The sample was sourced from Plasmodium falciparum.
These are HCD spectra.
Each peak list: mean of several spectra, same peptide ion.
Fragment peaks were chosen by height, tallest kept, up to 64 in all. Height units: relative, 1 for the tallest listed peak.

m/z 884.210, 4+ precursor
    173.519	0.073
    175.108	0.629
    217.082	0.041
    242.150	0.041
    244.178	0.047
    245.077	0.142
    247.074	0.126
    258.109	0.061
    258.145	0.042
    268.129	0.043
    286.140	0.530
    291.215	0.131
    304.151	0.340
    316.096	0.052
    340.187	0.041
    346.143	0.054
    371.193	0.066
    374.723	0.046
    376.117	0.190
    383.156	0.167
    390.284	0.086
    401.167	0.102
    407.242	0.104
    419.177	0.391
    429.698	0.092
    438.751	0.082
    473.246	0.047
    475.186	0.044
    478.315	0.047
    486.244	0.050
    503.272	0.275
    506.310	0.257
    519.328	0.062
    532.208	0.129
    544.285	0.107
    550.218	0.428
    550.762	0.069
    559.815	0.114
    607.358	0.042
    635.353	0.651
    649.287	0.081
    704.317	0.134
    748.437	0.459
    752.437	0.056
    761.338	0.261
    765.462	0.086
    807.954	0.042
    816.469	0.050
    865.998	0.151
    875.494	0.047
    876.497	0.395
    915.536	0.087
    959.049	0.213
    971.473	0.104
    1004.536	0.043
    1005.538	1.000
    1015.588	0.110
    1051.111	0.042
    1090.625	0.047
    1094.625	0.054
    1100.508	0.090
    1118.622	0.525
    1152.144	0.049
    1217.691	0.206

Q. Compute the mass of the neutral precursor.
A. Using (m/z − 1.00728) × 4, the mass is 3532.811 Da.

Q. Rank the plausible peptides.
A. (itraq4)-AQEAC(cam)GPLEMDSALSVVQNLEK(itraq4)DLQEVK(itraq4)
Estimated confidence: secure, 99%

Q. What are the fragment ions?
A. 291.215 y(1) | 390.284 y(2) | 519.328 y(3) | 875.494 y(6) | 752.437 y(10)^2+ | 816.469 y(11)^2+ | 865.998 y(12)^2+ | 915.536 y(13)^2+ | 959.049 y(14)^2+ | 1015.588 y(15)^2+ | 1051.111 y(16)^2+ | 1094.625 y(17)^2+ | 1152.144 y(18)^2+ | 473.246 b(3) | 544.285 b(4) | 704.317 b(5) | 761.338 b(6) | 971.473 b(8) | 1100.508 b(9) | 807.954 y(11)-17^2+ | 340.187 int PLE | 371.193 int LQE | 376.117 int EMD